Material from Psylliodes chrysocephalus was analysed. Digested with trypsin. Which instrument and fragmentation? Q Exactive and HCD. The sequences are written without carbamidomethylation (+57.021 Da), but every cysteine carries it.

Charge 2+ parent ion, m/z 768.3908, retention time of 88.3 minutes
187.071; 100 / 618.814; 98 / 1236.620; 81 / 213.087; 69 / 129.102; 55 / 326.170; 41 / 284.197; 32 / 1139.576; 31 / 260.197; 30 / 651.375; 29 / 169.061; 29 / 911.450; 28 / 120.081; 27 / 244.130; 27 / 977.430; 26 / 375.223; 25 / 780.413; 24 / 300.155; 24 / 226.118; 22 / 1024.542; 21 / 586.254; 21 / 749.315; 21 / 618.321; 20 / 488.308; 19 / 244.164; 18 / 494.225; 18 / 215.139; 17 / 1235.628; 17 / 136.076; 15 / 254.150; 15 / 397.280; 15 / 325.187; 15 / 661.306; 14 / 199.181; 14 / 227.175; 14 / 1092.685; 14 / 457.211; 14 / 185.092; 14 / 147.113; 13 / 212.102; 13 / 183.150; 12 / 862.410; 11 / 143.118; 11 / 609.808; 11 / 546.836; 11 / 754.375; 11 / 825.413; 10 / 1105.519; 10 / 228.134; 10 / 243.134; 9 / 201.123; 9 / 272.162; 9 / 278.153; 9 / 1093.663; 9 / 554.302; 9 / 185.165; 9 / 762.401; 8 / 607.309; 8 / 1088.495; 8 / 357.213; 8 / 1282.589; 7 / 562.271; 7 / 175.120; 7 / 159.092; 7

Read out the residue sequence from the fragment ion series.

Precursor record: m/z 768.3908 | charge 2+ | neutral mass 1534.767 Da.

y ladder from the C-terminus, baseline water + proton = 19.018:
y2 260.197: +241.179 = a gap, perhaps K + L/I
y3 375.223: +115.026 = D
y4 488.308: +113.085 = L/I
y5 651.375: +163.067 = Y
y6 780.413: +129.038 = tentatively E
y7 911.450: +131.037 = M
y8 1024.542: +113.092 = L/I
y9 1139.576: +115.034 = D
y10 1236.620: +97.044 = P
Last y -> MH+ (whole peptide): 299.15 = a gap, perhaps L/I + W

b series, N-terminal residue first, counted from a proton (1.007):
b 187.071: +186.064 = a gap, perhaps W, or A + D, or E + G
b 300.155: +113.084 = L/I

Sequence with mass gaps: {186.064}LPDLM{129.038}YLD{241.179}. Leu and Ile weigh the same, so both are written L.

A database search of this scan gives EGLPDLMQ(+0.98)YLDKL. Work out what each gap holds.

- EG: calculated 186.064, observed 186.064
- Q(+0.98): calculated 129.043, observed 129.038
- KL: calculated 241.179, observed 241.179
Total: 1534.759 Da calculated, 1534.767 Da from the precursor.

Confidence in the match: confident
Ions assigned: {"187.071": "b2", "618.814": "y10++", "1236.620": "y10", "213.087": "internal-PD", "326.170": "internal-LPD", "1139.576": "y9", "260.197": "y2", "651.375": "y5", "169.061": "b2-H2O", "911.450": "y7", "244.130": "internal-DK", "375.223": "y3", "780.413": "y6", "300.155": "b3", "1024.542": "y8", "586.254": "internal-PDLMQ(+0.98)", "749.315": "internal-PDLMQ(+0.98)Y", "488.308": "y4", "494.225": "b5-H2O", "136.076": "Y immonium", "457.211": "internal-PDLM", "185.092": "internal-PD-CO", "609.808": "y10-H2O++", "272.162": "a3", "762.401": "y6-H2O", "607.309": "b6-H2O", "357.213": "y3-H2O"}